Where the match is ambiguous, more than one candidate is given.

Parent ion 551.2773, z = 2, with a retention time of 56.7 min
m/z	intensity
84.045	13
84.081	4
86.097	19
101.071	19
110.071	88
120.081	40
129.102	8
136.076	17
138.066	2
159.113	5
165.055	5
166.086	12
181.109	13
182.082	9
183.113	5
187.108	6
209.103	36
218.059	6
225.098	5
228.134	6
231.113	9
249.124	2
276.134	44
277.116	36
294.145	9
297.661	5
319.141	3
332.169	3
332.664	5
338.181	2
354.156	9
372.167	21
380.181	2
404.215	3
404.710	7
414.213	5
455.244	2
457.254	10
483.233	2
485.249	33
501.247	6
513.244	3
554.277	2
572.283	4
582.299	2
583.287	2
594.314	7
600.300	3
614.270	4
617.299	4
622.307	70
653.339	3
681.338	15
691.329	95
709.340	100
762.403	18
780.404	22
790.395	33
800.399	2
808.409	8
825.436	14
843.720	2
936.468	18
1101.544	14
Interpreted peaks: 166.086 y1+ | 294.145 y2+ | 617.299 y5+ | 209.103 b2+ | 372.167 b3+ | 485.249 b4+ | 622.307 b5+ | 709.340 b6+ | 808.409 b7+ | 404.710 b7++ | 936.468 b8+ | 276.134 y2-H2O+ | 277.116 y2-NH3+ | 354.156 b3-H2O+ | 691.329 b6-H2O+ | 790.395 b7-H2O+ | 181.109 a2+ | 457.254 a4+ | 594.314 a5+ | 1101.544 precursor+ | 159.113 SV-CO internal | 187.108 SV internal | 225.098 HS internal | 228.134 VQ internal | 338.181 IHS internal | 414.213 YIH internal | 501.247 YIHS internal | 84.045 immonium Q-NH3 | 86.097 immonium L/I | 101.071 immonium Q | 110.071 immonium H | 120.081 immonium F | 136.076 immonium Y
First choice: HAYIHSVQF
Confidence: 99%
Modified residues: none
Chemical formula: C52H72N14O13
Monoisotopic mass: 1100.5403 Da
Bonds covered: 7 of 8
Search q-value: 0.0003
Protein match: Ubiquitin carboxyl-terminal hydrolase 39 (USP39, Q53GS9)
Protein positions: 151-159
Protein's organism: Homo sapiens
Order not fixed by the main ion series: H1-A2

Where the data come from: In terms of species, the sample is from Homo sapiens. The sample: extract: MHC class I immunoprecipitated peptides. Data were acquired on peptides that had not been treated with a protease. Instrument used: orbitrap.